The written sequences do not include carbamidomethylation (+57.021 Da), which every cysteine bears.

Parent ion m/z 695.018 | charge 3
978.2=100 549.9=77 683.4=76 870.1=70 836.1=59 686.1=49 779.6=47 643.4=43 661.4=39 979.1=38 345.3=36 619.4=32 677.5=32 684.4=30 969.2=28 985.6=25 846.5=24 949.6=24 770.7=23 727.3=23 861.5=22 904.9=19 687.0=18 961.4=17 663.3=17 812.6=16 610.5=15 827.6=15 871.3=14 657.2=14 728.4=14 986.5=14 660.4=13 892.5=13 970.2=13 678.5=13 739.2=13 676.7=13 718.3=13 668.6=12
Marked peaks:
345.3	y3
718.3	y6
846.5	y7
961.4	y8
549.9	y9^2
686.1	y12^2
779.6	y14^2
836.1	y15^2
892.5	y16^2
949.6	y17^2
978.2	y18^2
985.6	b10
619.4	b12^2
683.4	b13^2
812.6	b15^2
870.1	b16^2
610.5	b12-H2O^2
986.5	b10 iso1
Best candidate: KGNIISVSADHDKEEDGIR 0.99
Formula: C86H143N27O33
Monoisotopic mass: 2082.0342 Da
Precursor neutral mass: 2082.032 Da
Residues whose order the peaks leave open: S6-V7, S8-D10, G17-R19

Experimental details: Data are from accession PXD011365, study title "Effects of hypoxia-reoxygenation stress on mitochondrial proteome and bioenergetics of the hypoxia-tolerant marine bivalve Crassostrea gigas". The sample derives from Magallana gigas. Sample conditions: material: gill mitochondria; extract: phosphoprotein-enriched mitochondrial proteins. Proteins were digested with trypsin. Low-resolution MS/MS; allow 0.5 m/z on fragment masses.